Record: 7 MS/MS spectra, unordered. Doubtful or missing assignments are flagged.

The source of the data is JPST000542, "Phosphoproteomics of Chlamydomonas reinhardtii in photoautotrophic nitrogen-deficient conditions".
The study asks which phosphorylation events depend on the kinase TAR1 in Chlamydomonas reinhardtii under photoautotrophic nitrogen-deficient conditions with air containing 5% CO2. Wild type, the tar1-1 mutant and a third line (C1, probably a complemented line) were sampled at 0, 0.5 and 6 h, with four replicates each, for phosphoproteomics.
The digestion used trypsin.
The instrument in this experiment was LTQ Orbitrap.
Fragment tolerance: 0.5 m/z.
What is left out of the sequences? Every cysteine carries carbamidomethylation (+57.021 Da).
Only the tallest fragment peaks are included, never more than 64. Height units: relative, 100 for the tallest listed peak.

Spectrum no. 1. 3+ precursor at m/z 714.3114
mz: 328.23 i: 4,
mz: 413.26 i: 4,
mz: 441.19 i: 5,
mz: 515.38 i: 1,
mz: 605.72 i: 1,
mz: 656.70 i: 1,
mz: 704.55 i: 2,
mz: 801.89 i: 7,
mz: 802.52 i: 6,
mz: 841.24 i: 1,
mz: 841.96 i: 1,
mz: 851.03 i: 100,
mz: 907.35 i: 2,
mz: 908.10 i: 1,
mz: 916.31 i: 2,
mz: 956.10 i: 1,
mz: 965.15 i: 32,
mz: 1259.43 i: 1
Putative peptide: LVDIPGGDDETPARSS[Phospho]M[Oxidation]ER
Estimated probability: 40%
Lower-ranked matches: LVDIPGGDDETPARS[Phospho]SM[Oxidation]ER - 40%; LVDIPGGDDET[Phospho]PARSSM[Oxidation]ER - 10%
Localization is not certain.
Fragment annotation under the best match:
851.03	y15++
965.15	y17++
801.89	y15-H3PO4++
802.52	y14++
441.19	b4+
328.23	b3+
413.26	a4+
1259.43	y10+

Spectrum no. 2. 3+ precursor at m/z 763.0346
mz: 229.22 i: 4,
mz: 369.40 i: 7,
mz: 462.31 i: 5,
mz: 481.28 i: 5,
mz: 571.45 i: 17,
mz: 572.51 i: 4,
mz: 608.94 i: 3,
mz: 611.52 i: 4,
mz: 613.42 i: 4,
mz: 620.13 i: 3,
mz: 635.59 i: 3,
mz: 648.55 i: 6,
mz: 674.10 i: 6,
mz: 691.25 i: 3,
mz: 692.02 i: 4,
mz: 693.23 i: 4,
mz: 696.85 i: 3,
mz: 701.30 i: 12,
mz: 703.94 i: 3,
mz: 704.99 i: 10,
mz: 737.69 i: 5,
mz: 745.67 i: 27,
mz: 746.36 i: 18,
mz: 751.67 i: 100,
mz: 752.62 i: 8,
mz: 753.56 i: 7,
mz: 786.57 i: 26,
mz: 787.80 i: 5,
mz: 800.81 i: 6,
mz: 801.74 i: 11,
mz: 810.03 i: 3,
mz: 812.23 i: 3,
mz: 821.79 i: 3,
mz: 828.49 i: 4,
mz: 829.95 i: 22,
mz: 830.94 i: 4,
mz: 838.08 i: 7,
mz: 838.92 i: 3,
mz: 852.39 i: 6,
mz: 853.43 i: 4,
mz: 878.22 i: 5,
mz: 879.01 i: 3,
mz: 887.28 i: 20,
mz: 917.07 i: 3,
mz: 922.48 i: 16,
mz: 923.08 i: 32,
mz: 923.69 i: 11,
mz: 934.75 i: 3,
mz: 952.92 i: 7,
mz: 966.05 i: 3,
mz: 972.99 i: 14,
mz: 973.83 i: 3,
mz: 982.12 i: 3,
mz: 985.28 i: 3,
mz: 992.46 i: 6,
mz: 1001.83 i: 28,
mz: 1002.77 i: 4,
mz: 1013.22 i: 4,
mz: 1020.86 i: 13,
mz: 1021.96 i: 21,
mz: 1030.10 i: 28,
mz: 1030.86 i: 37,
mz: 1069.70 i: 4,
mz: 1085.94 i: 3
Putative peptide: NNGGTANSPRPNALANS[Phospho]PVSLR
Estimated probability: 95%
Chemical formula: C90H152N33O35P
Order not fixed by the main ion series: P9-A15, N16-S17, P18-R22
Fragment annotation:
1030.10	y20++
1001.83	y19++
786.57	y14++
829.95	y15++
887.28	y16++
571.45	y5+
922.48	y17++
972.99	y18++
838.08	y16-H3PO4++
852.39	y7+
572.51	y5+ iso1
229.22	b2+
810.03	b17-H3PO4++

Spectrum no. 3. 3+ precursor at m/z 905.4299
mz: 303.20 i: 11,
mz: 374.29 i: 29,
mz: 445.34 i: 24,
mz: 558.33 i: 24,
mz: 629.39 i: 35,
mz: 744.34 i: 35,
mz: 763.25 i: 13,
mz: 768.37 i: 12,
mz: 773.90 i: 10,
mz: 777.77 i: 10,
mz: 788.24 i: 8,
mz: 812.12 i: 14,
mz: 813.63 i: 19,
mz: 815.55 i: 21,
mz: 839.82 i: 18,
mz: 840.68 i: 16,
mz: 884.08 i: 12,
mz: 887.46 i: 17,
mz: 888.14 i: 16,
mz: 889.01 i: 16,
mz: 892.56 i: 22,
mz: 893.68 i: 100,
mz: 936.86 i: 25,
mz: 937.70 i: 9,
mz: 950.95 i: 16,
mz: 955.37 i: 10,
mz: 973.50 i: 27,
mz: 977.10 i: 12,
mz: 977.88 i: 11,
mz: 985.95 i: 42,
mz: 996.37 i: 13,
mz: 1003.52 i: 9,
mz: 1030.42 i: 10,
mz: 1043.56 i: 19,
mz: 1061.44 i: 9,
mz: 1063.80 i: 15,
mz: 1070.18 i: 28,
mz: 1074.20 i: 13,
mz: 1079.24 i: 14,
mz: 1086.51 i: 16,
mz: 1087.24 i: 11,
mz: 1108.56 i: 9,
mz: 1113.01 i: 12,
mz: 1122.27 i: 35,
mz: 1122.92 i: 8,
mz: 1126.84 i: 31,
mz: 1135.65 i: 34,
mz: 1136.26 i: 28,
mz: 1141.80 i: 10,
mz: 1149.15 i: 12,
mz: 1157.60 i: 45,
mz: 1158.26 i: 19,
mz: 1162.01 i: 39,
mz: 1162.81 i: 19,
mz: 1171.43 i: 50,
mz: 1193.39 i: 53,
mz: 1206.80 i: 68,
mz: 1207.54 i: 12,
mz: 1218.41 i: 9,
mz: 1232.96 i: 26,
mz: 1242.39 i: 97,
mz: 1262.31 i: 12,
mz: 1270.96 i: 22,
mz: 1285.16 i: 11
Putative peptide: SLDGHPGPLS[Phospho]PSAVSASTASADALAAAGR
Estimated probability: 60%
Lower-ranked matches: S[Phospho]LDGHPGPLSPSAVSASTASADALAAAGR - 30%
Localization is not certain.
Fragment annotation under the best match:
1242.39	b27++
1206.80	b26++
1193.39	b27-H3PO4++
1171.43	b25++ or y25++
1157.60	b26-H3PO4++
985.95	b21++
629.39	y7+
1122.27	b25-H3PO4++
744.34	y8+
1135.65	b24++
1126.84	b24-H2O++
374.29	y4+
1070.18	b23-H2O++
973.50	y11+
558.33	y6+
445.34	y5+
1270.96	b28++
815.55	y9+
1043.56	b22++
1086.51	b24-H3PO4++
812.12	b17-H2O++
1079.24	b23++
977.10	y22-H3PO4++ or b21-H2O++
1207.54	b12-H2O+
303.20	y3+
777.77	b16++
1122.92	y25-H3PO4++

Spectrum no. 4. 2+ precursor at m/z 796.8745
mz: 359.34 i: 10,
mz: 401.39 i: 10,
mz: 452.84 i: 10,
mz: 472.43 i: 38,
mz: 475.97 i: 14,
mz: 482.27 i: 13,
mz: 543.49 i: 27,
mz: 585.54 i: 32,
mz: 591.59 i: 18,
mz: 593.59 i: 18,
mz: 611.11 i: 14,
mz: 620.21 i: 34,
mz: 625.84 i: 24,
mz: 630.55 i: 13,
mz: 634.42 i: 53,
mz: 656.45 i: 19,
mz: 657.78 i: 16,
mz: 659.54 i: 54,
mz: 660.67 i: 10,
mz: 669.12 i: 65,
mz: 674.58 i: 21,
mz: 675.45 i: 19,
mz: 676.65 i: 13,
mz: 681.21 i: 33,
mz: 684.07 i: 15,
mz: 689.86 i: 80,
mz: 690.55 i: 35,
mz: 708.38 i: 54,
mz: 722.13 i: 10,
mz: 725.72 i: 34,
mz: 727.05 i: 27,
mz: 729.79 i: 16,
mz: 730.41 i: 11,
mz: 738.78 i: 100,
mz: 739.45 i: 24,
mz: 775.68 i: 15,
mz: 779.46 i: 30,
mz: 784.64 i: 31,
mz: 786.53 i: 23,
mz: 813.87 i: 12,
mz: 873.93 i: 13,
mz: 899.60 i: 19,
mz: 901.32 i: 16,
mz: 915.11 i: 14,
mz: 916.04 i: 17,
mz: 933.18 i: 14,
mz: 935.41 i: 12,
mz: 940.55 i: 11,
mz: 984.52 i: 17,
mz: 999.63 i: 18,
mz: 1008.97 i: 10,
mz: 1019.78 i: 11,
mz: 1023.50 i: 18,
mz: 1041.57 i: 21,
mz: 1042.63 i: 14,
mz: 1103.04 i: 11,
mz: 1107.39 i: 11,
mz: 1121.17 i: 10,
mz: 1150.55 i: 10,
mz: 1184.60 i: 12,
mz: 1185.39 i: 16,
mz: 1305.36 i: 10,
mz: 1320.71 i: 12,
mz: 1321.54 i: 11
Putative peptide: T[Phospho]GSKGS[Phospho]TSALAALLR
Estimated probability: 30%
Lower-ranked matches: TGS[Phospho]KGS[Phospho]TSALAALLR - 20%; T[Phospho]GSKGSTS[Phospho]ALAALLR - 20%; TGS[Phospho]KGSTS[Phospho]ALAALLR - 15%
Localization is not certain.
Fragment annotation under the best match:
634.42	y12++
472.43	y4+
681.21	b7-H3PO4+
585.54	y12-H3PO4++
779.46	b7+
543.49	y5+
1041.57	y11-H3PO4+
656.45	y6+
1023.50	b11-H3PO4+
1042.63	y11-H3PO4+ iso1
1320.71	b14-H3PO4+
1321.54	b14-H3PO4+ iso1
401.39	y3+

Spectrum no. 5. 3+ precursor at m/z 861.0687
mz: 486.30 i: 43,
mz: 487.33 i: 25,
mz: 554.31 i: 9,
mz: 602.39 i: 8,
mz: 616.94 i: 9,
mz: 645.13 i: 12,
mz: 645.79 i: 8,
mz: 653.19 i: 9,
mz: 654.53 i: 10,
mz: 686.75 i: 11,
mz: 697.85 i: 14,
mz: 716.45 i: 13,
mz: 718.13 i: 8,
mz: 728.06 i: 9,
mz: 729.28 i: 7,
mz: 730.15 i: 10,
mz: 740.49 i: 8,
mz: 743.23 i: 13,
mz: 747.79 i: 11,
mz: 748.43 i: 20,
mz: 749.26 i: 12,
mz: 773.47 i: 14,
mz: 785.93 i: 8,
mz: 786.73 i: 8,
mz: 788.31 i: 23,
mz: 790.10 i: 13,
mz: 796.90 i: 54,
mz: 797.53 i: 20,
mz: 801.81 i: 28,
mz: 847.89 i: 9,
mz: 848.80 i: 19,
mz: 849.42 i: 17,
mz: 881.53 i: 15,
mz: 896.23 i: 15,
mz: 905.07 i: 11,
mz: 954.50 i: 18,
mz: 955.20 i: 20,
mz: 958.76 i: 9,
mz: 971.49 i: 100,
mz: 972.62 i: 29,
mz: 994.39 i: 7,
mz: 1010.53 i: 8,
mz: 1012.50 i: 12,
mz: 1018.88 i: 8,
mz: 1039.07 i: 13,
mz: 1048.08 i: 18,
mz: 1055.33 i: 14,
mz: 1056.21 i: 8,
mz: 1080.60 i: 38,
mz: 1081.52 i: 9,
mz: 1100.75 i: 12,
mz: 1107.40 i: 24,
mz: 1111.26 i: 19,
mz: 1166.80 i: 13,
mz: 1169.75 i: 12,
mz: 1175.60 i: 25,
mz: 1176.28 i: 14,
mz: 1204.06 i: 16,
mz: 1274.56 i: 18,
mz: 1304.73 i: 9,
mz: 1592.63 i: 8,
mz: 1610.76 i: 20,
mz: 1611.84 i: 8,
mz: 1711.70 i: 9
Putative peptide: HIS[Phospho]SFTQILSLSSEPTGNDPSAGR
Estimated probability: 45%
Lower-ranked matches: HISS[Phospho]FTQILSLSSEPTGNDPSAGR - 40%; HISSFT[Phospho]QILSLSSEPTGNDPSAGR - 10%
Localization is not certain.
Fragment annotation under the best match:
971.49	y10+
796.90	b14-H2O++
486.30	y10++
972.62	y10+ iso1
1175.60	b22++
1107.40	b9+
1610.76	b14+
1274.56	y13+
1048.08	b19++
1204.06	b23++
773.47	y8+
697.85	b12++
1039.07	y20++ or b19-H2O++
716.45	y7+
905.07	b16++
654.53	b11++
554.31	b5-H3PO4+ or b9++
602.39	y6+
1611.84	b14+ iso1
994.39	b8+

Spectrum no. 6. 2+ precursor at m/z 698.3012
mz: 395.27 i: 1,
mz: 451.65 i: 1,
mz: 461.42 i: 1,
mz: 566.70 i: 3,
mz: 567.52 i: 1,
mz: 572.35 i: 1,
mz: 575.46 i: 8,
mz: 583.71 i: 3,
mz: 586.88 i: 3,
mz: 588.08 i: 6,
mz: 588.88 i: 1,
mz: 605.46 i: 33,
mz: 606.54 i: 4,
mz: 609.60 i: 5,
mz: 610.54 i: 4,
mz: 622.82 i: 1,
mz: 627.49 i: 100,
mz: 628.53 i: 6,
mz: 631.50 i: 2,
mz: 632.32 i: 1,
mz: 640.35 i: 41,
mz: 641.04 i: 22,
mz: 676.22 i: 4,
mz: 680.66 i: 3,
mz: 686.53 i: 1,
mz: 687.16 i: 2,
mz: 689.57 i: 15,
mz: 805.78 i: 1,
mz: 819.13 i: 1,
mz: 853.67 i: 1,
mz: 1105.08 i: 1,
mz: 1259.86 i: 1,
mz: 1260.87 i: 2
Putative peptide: RRM[Oxidation]QTT[Phospho]LAS[Phospho]R
Estimated probability: 25%
Lower-ranked matches: RRM[Oxidation]QT[Phospho]TLAS[Phospho]R - 20%; RRM[Oxidation]QT[Phospho]T[Phospho]LASR - 10%
Localization is not certain.
Fragment annotation under the best match:
689.57	precursor-H2O++
588.08	b4+

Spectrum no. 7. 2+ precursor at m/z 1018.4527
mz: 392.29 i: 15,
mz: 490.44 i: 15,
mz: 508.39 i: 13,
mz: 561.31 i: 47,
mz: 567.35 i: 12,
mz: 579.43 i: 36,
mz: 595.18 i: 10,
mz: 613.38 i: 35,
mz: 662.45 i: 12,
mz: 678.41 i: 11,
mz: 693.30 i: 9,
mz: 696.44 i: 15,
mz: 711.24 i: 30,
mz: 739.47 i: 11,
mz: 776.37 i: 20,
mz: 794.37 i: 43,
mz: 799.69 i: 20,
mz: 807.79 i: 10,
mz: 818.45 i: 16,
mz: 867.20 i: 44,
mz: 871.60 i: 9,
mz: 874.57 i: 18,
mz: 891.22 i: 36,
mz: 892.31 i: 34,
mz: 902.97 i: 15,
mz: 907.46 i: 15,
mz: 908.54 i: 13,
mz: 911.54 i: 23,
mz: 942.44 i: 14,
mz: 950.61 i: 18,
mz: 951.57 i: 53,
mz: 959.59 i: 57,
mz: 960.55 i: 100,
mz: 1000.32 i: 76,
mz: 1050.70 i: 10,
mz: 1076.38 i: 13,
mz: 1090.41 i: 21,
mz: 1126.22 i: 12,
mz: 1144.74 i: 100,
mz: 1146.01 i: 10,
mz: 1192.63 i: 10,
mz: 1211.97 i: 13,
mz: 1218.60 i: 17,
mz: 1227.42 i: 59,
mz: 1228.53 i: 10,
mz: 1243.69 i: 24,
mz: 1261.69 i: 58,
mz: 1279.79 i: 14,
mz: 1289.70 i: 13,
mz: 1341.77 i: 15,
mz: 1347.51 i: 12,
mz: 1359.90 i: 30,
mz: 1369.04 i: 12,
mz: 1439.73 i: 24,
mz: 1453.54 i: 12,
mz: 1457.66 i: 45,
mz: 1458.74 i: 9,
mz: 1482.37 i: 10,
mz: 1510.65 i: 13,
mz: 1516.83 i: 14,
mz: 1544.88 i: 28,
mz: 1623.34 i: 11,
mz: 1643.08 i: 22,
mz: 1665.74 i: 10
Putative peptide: GPPAAGGAPAAAAALT[Phospho]PTGS[Phospho]GGR
Estimated probability: 55%
Lower-ranked matches: GPPAAGGAPAAAAALT[Phospho]PT[Phospho]GSGGR - 30%
Localization is not certain.
Fragment annotation under the best match:
960.55	b13+
1144.74	b15+
561.31	b8-H2O+
1457.66	y15+
794.37	y8-H3PO4+
579.43	b8+
613.38	y7-H3PO4+
711.24	y7+
1359.90	y15-H3PO4+
1544.88	y18-H3PO4+
1439.73	y15-H2O+
1218.60	y12+
818.45	b11+
907.46	y9-H3PO4+
490.44	b7-H2O+
942.44	b13-H2O+
1076.38	y10+
1289.70	y13+
1510.65	y16-H2O+
508.39	b7+
693.30	y7-H2O+
871.60	b12-H2O+
1458.74	y15+ iso1